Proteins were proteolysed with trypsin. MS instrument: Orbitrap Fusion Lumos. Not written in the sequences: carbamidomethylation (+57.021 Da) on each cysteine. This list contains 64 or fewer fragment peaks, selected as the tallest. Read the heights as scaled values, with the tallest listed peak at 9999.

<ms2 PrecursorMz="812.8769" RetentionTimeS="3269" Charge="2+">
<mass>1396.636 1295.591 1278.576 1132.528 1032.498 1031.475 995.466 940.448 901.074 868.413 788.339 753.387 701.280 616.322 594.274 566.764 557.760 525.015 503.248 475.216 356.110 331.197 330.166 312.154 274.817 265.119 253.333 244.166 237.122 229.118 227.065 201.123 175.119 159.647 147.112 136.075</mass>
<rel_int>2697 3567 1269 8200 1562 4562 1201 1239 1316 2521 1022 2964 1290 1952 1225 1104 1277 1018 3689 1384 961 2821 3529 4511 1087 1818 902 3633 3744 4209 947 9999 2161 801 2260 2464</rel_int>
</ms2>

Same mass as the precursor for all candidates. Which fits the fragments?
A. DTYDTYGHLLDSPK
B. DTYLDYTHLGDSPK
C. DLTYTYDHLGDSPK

Option C, DLTYTYDHLGDSPK. Match counts for b and y ions: 3 for A, 8 for B and 15 for C.

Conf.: 99%
Ion assignments: 136.08 imm Y | 147.11 y1 | 201.12 a2 | 229.12 b2 | 237.12 int(TY-CO) | 244.17 y2 | 265.12 int(TY) | 312.15 b3-H2O | 330.17 b3 | 331.20 y3 | 475.22 b4-H2O | 503.25 y5 | 557.76 y10-H2O++ | 566.76 y10++ | 594.27 b5 | 616.32 y6 | 753.39 y7 | 868.41 y8 | 1031.48 y9 | 1132.53 y10 | 1278.58 y11-NH3 | 1295.59 y11 | 1396.64 y12